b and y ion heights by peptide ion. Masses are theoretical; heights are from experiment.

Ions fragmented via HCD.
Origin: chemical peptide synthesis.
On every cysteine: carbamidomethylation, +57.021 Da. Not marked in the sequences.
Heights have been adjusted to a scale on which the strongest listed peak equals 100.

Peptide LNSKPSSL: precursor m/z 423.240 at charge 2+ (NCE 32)
132.102[28] (y(1))
219.134[18] (y(2))
228.134[18] (b(2))
306.166[8] (y(3))
403.219[100] (y(4))
531.314[18] (y(5))
618.346[43] (y(6))
714.378[13] (b(7))
732.389[40] (y(7))

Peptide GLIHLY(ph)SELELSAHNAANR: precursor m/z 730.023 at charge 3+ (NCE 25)
341.673[43] (y(6) 2+)
377.191[13] (y(7) 2+)
420.707[22] (y(8) 2+)
421.256[39] (b(4))
431.236[22] (y(4))
477.249[43] (y(9) 2+)
497.226[13] (b(8) 2+)
534.340[17] (b(5))
541.771[17] (y(10) 2+)
545.279[61] (y(5))
598.313[17] (y(11) 2+)
618.289[57] (b(10) 2+)
682.338[57] (y(6))
718.347[61] (b(12) 2+)
753.375[57] (y(7))
777.370[13] (b(6))
822.395[17] (b(14) 2+)
827.865[78] (y(14) 2+)
840.407[65] (y(8))
884.407[100] (y(15) 2+)
914.935[13] (b(16) 2+)
952.936[83] (y(16) 2+)
993.444[17] (b(8))
1007.475[13] (b(18) 2+)
1106.528[17] (b(9))
1235.571[65] (b(10))

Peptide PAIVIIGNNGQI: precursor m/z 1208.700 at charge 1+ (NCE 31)
169.097[19] (b(2))
282.181[55] (b(3))
381.250[100] (b(4))
494.334[96] (b(5))
602.289[7] (y(6))
607.418[19] (b(6))
664.439[7] (b(7))
715.373[13] (y(7))
778.482[4] (b(8))
828.457[7] (y(8))
949.547[6] (b(10))
1077.605[5] (b(11))

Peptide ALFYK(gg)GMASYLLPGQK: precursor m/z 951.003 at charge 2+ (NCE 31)
147.113[2] (y(1))
185.128[8] (b(2))
275.171[2] (y(2))
332.197[21] (b(3))
429.246[100] (y(4))
495.260[2] (b(4))
542.330[13] (y(5))
655.414[5] (y(6))
703.877[6] (y(12) 2+)
737.398[9] (b(5))
785.410[7] (y(13) 2+)
794.420[2] (b(6))
818.477[4] (y(7))
858.943[4] (y(14) 2+)
905.509[9] (y(8))
925.460[3] (b(7))
976.546[10] (y(9))
996.497[2] (b(8))
1107.587[5] (y(10))
1164.608[31] (y(11))
1246.593[1] (b(10))
1359.677[3] (b(11))
1406.746[6] (y(12))
1472.761[3] (b(12))
1569.813[2] (y(13))

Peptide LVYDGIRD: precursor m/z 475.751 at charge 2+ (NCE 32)
213.160[14] (b(2))
290.146[2] (y(2))
460.251[48] (y(4))
575.278[21] (y(5))
738.342[100] (y(6))
837.410[13] (y(7))

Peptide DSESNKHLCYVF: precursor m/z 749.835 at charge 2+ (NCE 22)
166.086[2] (y(1))
203.066[1] (b(2))
265.155[4] (y(2))
332.109[1] (b(3))
428.218[2] (y(3))
536.230[8] (b(9) 2+)
584.284[4] (y(9) 2+)
588.249[4] (y(4))
617.761[37] (b(10) 2+)
648.806[3] (y(10) 2+)
667.296[100] (b(11) 2+)
692.322[9] (y(11) 2+)
798.338[1] (b(7))
838.392[2] (y(6))
911.422[7] (b(8))
1071.452[3] (b(9))
1234.516[2] (b(10))

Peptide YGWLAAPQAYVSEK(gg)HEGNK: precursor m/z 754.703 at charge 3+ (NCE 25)
147.113[2] (y(1))
221.092[3] (b(2))
261.156[3] (y(2))
407.171[31] (b(3))
447.220[2] (y(4))
520.255[10] (b(4))
591.293[4] (b(5))
662.330[7] (b(6))
800.889[71] (y(13) 2+)
836.408[55] (y(14) 2+)
871.926[100] (y(15) 2+)
928.469[59] (y(16) 2+)
1021.508[6] (y(17) 2+)
1042.491[6] (y(8))
1050.019[10] (y(18) 2+)
1141.560[6] (y(9))

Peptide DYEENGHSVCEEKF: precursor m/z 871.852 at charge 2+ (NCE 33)
166.086[10] (y(1))
279.098[94] (b(2))
294.181[100] (y(2))
408.140[45] (b(3))
423.224[23] (y(3))
537.183[8] (b(4))
546.743[5] (y(9) 2+)
552.266[10] (y(4))
603.764[10] (y(10) 2+)
668.285[9] (y(11) 2+)
708.247[10] (b(6))
712.297[43] (y(5))
732.807[13] (y(12) 2+)
811.365[13] (y(6))
814.338[12] (y(13) 2+)
845.306[35] (b(7))
898.398[37] (y(7))
932.338[30] (b(8))
1031.406[22] (b(9))
1035.456[18] (y(8))
1092.478[21] (y(9))
1191.437[10] (b(10))
1206.521[18] (y(10))
1320.480[16] (b(11))
1335.563[9] (y(11))
1449.522[18] (b(12))

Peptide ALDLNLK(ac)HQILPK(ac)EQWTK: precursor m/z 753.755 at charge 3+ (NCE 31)
147.113[3] (y(1))
185.128[24] (b(2))
248.160[6] (y(2))
300.155[29] (b(3))
413.239[1] (b(4))
434.240[4] (y(3))
474.269[2] (b(8) 2+)
479.753[39] (y(7) 2+)
527.282[7] (b(5))
536.295[3] (y(8) 2+)
538.298[7] (b(9) 2+)
562.298[5] (y(4))
594.840[5] (b(10) 2+)
691.341[10] (y(5))
725.396[5] (y(11) 2+)
810.472[7] (b(7))
861.446[7] (y(6))
866.991[5] (y(13) 2+)
924.012[7] (y(14) 2+)
947.531[7] (b(8))
958.499[100] (y(7))
980.554[5] (y(15) 2+)
1038.068[19] (y(16) 2+)
1071.583[20] (y(8))
1075.589[17] (b(9))
1184.667[5] (y(9))
1188.674[12] (b(10))
1301.758[5] (b(11))
1312.726[6] (y(10))
1449.785[5] (y(11))

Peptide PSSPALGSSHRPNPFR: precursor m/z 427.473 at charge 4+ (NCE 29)
175.119[7] (y(1))
185.092[5] (b(2))
272.124[5] (b(3))
308.503[2] (y(7) 3+)
337.514[3] (y(8) 3+)
366.525[4] (y(9) 3+)
369.177[3] (b(4))
385.532[12] (y(10) 3+)
393.722[2] (y(6) 2+)
419.240[2] (y(3))
423.227[7] (y(11) 3+)
440.214[32] (b(5))
462.252[11] (y(7) 2+)
479.257[18] (y(13) 3+)
505.768[15] (y(8) 2+)
508.267[3] (y(14) 3+)
533.283[1] (y(4))
537.278[2] (y(15) 3+)
549.284[18] (y(9) 2+)
577.794[100] (y(10) 2+)
610.320[3] (b(7))
630.336[5] (y(5))
634.336[22] (y(11) 2+)
669.855[9] (y(12) 2+)
718.381[8] (y(13) 2+)

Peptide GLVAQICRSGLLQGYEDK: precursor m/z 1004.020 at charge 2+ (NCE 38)
147.113[50] (y(1))
171.113[62] (b(2))
262.140[100] (y(2))
270.181[82] (b(3))
341.218[30] (b(4))
391.182[28] (y(3))
469.277[13] (b(5))
521.777[1] (b(10) 2+)
554.246[24] (y(4))
582.361[6] (b(6))
611.267[60] (y(5))
739.326[10] (y(6))
852.410[16] (y(7))
869.433[9] (y(15) 2+)
873.454[2] (b(16) 2+)
898.493[12] (b(8))
985.525[14] (b(9))
1022.515[2] (y(9))
1042.546[18] (b(10))
1109.547[2] (y(10))
1155.630[27] (b(11))
1265.648[8] (y(11))
1268.714[22] (b(12))
1396.773[17] (b(13))
1453.794[11] (b(14))
1538.763[11] (y(13))
1616.858[2] (b(15))
1666.822[3] (y(14))
1737.859[5] (y(15))
1745.900[2] (b(16))

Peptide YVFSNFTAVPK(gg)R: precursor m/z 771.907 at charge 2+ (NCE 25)
175.119[5] (y(1))
263.139[24] (b(2))
410.207[8] (b(3))
417.257[1] (y(2))
497.239[4] (b(4))
514.310[100] (y(3))
523.791[2] (y(8) 2+)
567.307[3] (y(9) 2+)
611.282[5] (b(5))
613.378[25] (y(4))
640.841[25] (y(10) 2+)
684.415[28] (y(5))
690.375[2] (y(11) 2+)
758.351[9] (b(6))
785.463[51] (y(6))
859.398[3] (b(7))
930.436[7] (b(8))
932.531[26] (y(7))
1029.504[12] (b(9))
1046.574[18] (y(8))
1133.606[24] (y(9))
1280.675[19] (y(10))
1368.695[1] (b(11))

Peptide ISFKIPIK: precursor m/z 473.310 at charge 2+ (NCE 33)
147.113[41] (y(1))
201.123[21] (b(2))
260.197[6] (y(2))
299.718[3] (y(5) 2+)
343.715[4] (b(6) 2+)
357.250[100] (y(3))
373.252[15] (y(6) 2+)
416.768[47] (y(7) 2+)
470.334[24] (y(4))
476.287[36] (b(4))
589.371[15] (b(5))
598.429[22] (y(5))
686.424[16] (b(6))
745.497[35] (y(6))
799.508[5] (b(7))
832.529[60] (y(7))

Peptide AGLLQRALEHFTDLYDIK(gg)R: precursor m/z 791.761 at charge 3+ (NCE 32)
175.119[17] (y(1))
242.150[16] (b(3))
417.257[6] (y(2))
530.341[31] (y(3))
545.312[77] (b(10) 2+)
618.846[33] (b(11) 2+)
645.368[25] (y(4))
669.370[21] (b(12) 2+)
710.431[6] (b(7))
711.362[12] (y(10) 2+)
726.883[73] (b(13) 2+)
775.884[6] (y(11) 2+)
783.425[15] (b(14) 2+)
808.431[61] (y(5))
823.515[18] (b(8))
921.515[39] (y(6))
952.557[100] (b(9))
1036.542[45] (y(7))
1066.566[11] (y(16) 2+)
1089.616[23] (b(10))
1137.590[88] (y(8))
1284.658[44] (y(9))